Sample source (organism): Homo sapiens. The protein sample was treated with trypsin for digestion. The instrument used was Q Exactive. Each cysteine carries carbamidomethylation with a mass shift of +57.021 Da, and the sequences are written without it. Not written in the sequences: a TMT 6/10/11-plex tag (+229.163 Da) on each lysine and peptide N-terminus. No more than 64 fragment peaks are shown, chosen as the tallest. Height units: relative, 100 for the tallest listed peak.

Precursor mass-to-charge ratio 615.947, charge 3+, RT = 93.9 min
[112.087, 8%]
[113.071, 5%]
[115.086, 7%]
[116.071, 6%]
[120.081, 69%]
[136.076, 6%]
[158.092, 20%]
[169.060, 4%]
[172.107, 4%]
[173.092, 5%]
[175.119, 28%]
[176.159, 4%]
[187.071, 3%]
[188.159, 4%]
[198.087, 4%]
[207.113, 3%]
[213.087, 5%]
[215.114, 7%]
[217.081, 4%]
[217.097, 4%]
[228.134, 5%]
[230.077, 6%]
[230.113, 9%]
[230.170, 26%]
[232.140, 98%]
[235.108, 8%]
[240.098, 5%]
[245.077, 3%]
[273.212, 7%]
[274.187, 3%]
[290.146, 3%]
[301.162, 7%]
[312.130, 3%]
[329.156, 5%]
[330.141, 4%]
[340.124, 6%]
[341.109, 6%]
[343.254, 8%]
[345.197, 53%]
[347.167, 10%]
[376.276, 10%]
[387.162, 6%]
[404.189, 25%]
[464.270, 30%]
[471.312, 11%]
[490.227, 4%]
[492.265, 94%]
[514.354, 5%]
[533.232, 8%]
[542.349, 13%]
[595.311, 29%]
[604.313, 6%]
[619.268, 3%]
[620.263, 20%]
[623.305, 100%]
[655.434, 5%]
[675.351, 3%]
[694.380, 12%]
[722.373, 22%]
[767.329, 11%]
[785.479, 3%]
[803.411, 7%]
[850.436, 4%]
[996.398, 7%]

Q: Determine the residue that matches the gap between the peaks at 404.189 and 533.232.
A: Observed difference: 129.043. Matching residue: glutamate (E). Residue mass: 129.043.

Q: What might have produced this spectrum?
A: DFMVQGGDFSEGN[Deamidated]GR (0.99)

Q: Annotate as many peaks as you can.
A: 175.119 (y_1 +R) | 232.140 (y_2 +G) | 347.167 (y_3 +N[Deamidated]) | 404.189 (y_4 +G) | 533.232 (y_5 +E) | 620.263 (y_6 +S) | 767.329 (y_7 +F) | 996.398 (y_10 +GGD) | 345.197 (b_1 +D) | 492.265 (b_2 +F) | 623.305 (b_3 +M) | 722.373 (b_4 +V) | 850.436 (b_5 +Q) | 158.092 (y_1-17) | 215.114 (y_2-17) | 329.156 (y_3-18) | 330.141 (y_3-17) | 387.162 (y_4-17) | 464.270 (a_2) | 595.311 (a_3) | 694.380 (a_4) | 169.060 (EG-18 internal) | 187.071 (EG internal) | 207.113 (FS-28 internal) | 217.081 (SE internal) | 217.097 (FS-18 internal) | 228.134 (VQ internal) | 230.077 (GGD internal) | 235.108 (FS internal) | 112.087 (imm(R-17)) | 120.081 (imm(F)) | 230.170 (intact tag)

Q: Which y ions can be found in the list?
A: y1, y2, y3, y4, y5, y6, y7 and y10.

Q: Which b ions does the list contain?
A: b1, b2, b3, b4 and b5.